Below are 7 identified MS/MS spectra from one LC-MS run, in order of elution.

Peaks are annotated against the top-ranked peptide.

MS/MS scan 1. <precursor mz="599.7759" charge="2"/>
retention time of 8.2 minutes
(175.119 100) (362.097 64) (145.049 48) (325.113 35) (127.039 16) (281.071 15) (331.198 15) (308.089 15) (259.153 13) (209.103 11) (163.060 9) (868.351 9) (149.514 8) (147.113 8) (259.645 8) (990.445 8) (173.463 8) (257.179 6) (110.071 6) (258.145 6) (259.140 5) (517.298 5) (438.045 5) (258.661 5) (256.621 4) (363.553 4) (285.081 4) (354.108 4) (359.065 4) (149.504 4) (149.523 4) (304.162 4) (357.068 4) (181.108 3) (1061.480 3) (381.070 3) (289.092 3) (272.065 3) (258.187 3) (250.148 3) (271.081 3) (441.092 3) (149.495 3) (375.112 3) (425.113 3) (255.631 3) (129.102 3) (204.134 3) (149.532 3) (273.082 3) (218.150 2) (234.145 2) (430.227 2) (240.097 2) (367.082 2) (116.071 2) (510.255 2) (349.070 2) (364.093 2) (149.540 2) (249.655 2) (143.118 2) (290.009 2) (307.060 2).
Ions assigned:
y1 147.113
y2 234.145
y3 331.198
y11 990.445
y12 1061.480
b2 209.103
b10 868.351
y1-H2O 129.102
a2 181.108
immonium H 110.071
Proposed peptide: HAGSNGAASDPSK
Confidence in the match: 90%
Alternative assignments: none
Chemical formula: C47H75N17O20
Matched intensity: 13%
Bonds covered: 5 of 12
Observed mass: 1197.537 Da

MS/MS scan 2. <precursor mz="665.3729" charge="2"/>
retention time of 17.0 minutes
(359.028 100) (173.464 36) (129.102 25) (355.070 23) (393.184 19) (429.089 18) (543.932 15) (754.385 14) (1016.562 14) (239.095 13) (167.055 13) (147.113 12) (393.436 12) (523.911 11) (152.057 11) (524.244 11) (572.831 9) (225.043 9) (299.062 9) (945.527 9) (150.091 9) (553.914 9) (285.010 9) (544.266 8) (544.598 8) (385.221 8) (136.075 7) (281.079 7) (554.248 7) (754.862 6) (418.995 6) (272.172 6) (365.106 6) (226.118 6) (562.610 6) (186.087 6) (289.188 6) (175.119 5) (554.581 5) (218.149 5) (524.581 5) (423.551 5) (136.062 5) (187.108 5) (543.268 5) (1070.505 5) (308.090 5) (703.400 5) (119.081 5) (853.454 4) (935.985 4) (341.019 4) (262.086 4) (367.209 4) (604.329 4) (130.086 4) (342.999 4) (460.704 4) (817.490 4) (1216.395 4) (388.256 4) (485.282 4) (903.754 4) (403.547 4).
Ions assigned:
y1 147.113
y2 218.149
y3 289.188
y4 388.256
y6 604.329
y7 703.400
y9 945.527
y10 1016.562
y11(2+) 572.831
b2 186.087
b4 385.221
y1-H2O 129.102
y1-NH3 130.086
b4-H2O 367.209
Proposed peptide: ANKAELVSEVAAK
Confidence in the match: 90%
Alternative assignments: none
Chemical formula: C57H100N16O20
Matched intensity: 18%
Bonds covered: 9 of 12
Observed mass: 1328.731 Da

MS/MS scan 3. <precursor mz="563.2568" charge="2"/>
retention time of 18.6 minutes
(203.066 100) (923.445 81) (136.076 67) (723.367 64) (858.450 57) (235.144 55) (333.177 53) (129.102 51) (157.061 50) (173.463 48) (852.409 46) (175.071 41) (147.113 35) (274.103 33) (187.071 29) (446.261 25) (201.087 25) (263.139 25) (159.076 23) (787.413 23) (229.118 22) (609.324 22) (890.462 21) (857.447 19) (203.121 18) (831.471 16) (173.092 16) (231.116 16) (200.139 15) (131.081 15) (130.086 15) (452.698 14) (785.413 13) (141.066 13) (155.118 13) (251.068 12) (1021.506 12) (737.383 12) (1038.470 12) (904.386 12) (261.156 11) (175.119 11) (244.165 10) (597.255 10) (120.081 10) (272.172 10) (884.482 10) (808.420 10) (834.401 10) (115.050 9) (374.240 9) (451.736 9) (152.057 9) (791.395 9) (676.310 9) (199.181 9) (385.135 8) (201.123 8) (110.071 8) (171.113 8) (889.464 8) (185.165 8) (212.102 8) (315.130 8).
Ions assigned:
y1 147.113
y3 333.177
y4 446.261
y5 609.324
y6 723.367
y7 852.409
y8 923.445
y9 1038.470
b2 203.066
b3 274.103
y1-H2O 129.102
y1-NH3 130.086
y7-H2O 834.401
b4-H2O 385.135
a2 175.071
int(DA-CO) 159.076
int(LG) 171.113
int(AE-CO) 173.092
int(DA) 187.071
int(AE) 201.087
int(AEN) 315.130
immonium Y 136.076
Proposed peptide: SDAENYLGEK
Confidence in the match: 99%
Alternative assignments: none
Chemical formula: C47H72N12O20
Matched intensity: 53%
Bonds covered: 8 of 9
Observed mass: 1124.499 Da

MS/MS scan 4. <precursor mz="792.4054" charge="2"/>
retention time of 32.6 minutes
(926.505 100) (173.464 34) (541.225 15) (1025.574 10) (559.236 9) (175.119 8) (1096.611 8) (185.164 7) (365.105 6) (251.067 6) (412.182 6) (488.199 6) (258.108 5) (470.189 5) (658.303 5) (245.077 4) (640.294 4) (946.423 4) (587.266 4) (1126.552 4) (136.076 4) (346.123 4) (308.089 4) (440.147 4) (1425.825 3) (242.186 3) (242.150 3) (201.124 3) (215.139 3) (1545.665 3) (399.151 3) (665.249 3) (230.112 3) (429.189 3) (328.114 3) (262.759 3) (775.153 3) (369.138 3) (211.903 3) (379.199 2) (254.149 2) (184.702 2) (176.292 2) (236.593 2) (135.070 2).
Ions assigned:
y1 175.119
y10 926.505
y11 1025.574
y12 1096.611
b3 258.108
b5 488.199
b6 559.236
b7 658.303
b4-H2O 369.138
b5-H2O 470.189
b6-H2O 541.225
b7-H2O 640.294
a3 230.112
int(GAL) 242.150
int(DE) 245.077
int(DET-H2O) 328.114
int(DET) 346.123
Proposed peptide: AADETAVPAGGALAVDR
Confidence in the match: 90%
Alternative assignments: none
Chemical formula: C66H110N20O25
Matched intensity: 60%
Bonds covered: 5 of 16
Observed mass: 1582.796 Da

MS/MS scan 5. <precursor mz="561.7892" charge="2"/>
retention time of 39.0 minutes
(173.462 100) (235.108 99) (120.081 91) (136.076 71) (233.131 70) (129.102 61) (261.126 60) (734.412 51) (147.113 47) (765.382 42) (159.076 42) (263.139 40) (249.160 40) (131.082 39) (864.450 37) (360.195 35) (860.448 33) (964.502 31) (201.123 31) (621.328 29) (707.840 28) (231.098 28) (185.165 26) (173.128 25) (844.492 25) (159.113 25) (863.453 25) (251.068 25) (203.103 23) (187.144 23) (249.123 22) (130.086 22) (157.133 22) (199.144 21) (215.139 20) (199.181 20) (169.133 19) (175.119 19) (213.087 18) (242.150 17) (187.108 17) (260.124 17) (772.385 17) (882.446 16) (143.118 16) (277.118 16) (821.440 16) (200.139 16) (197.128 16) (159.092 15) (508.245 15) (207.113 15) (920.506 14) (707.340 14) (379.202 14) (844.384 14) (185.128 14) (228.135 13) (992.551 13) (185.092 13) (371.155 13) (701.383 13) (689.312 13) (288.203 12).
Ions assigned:
y1 147.113
y3 379.202
y4 508.245
y5 621.328
y6 734.412
y7 863.453
y8 964.502
b2 159.076
b3 260.124
y1-H2O 129.102
y1-NH3 130.086
y2-NH3 261.126
b4-H2O 371.155
a2 131.082
Proposed peptide: SATELLETMK
Confidence in the match: 99%
Alternative assignments: none
Chemical formula: C47H83N11O18S
Matched intensity: 25%
Bonds covered: 7 of 9
Observed mass: 1121.564 Da

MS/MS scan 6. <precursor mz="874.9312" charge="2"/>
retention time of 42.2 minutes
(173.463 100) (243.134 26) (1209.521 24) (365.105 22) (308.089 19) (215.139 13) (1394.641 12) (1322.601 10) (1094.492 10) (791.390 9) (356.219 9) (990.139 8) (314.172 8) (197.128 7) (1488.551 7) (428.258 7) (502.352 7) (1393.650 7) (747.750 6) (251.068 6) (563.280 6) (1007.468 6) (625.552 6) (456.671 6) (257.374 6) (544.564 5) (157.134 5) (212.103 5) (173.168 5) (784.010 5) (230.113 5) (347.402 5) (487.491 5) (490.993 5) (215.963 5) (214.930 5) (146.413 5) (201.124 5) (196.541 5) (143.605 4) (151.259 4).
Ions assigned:
y5 563.280
y7 791.390
y9 1007.468
y10 1094.492
y11 1209.521
y12 1322.601
y13 1393.650
b2 243.134
b3 356.219
a2 215.139
Proposed peptide: ELIAIDSSEDLNNTSK
Confidence in the match: 99%
Alternative assignments: none
Chemical formula: C72H121N19O31
Matched intensity: 28%
Bonds covered: 8 of 15
Observed mass: 1747.848 Da

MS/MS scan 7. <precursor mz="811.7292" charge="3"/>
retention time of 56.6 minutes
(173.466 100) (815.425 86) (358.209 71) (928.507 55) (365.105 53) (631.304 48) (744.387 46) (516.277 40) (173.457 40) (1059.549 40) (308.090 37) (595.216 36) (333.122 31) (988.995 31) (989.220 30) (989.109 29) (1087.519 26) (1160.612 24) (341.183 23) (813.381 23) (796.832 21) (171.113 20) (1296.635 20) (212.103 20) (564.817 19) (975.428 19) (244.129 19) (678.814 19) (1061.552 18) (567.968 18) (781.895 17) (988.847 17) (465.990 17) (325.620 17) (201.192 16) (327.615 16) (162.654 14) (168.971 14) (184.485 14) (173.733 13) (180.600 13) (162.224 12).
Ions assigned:
y3 358.209
y5 516.277
y6 631.304
y7 744.387
y8 815.425
y9 928.507
y10 1059.549
b2 171.113
b10 1087.519
y2-NH3 244.129
y3-NH3 341.183
b13-H2O(2+) 678.814
int(PN) 212.103
Proposed peptide: GLDPHDQPNIDATMIALDGTPNK
Confidence in the match: 90%
Alternative assignments: none
Chemical formula: C103H165N29O37S
Matched intensity: 41%
Bonds covered: 9 of 22
Observed mass: 2432.166 Da

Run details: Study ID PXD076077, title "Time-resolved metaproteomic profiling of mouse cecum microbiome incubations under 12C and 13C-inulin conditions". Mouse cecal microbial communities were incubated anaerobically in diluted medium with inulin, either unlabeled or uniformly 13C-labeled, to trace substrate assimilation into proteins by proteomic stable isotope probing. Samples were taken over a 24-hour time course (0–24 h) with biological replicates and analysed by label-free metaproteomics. The proteins were cleaved with trypsin. Mass spectrometer Orbitrap Fusion, fragmentation HCD.